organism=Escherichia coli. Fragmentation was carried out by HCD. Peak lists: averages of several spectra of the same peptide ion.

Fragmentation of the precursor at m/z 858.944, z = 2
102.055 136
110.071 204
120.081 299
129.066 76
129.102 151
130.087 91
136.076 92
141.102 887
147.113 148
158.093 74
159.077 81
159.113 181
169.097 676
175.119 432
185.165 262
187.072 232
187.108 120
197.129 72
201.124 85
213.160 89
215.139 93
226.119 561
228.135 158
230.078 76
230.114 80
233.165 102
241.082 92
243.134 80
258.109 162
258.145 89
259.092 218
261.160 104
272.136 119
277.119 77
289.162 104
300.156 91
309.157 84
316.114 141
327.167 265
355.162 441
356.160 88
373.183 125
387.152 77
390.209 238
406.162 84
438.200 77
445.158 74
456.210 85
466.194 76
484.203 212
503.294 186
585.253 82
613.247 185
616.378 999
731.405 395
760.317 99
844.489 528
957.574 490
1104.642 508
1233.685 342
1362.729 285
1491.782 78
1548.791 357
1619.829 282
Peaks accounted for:
E immonium: 102.055
F immonium: 120.081
internal-AG: 129.066
a2: 141.102
y1-NH3: 158.093
internal-GE-CO: 159.077
b2: 169.097
y1: 175.119
internal-GE: 187.072
internal-LT-H2O: 197.129
internal-LT: 215.139
b3: 226.119
internal-FL-CO: 233.165
internal-EE-H2O: 241.082
internal-AGE: 258.109
internal-EE: 259.092
internal-FL: 261.160
y2-NH3: 272.136
internal-EF: 277.119
y2: 289.162
internal-GEE: 316.114
a4: 327.167
b4: 355.162
b4 iso1: 356.160
y3-NH3: 373.183
internal-AGEE: 387.152
y3: 390.209
internal-EEF: 406.162
internal-GEEE: 445.158
a5: 456.210
b5-H2O: 466.194
b5: 484.203
y4: 503.294
a6: 585.253
b6: 613.247
y5: 616.378
y6: 731.405
b7: 760.317
y7: 844.489
y8: 957.574
y9: 1104.642
y10: 1233.685
y11: 1362.729
y12: 1491.782
y13: 1548.791
y14: 1619.829
Rank 1: PAGEEEFLLDLLTNR
Certainty: high, 99%
Modified residues: none; Calculated monoisotopic mass: 1715.8730 Da; Share of listed intensity explained: 84%; Bonds covered: 14 of 14; Protein's organism: Escherichia coli; Residues whose order the peaks leave open: none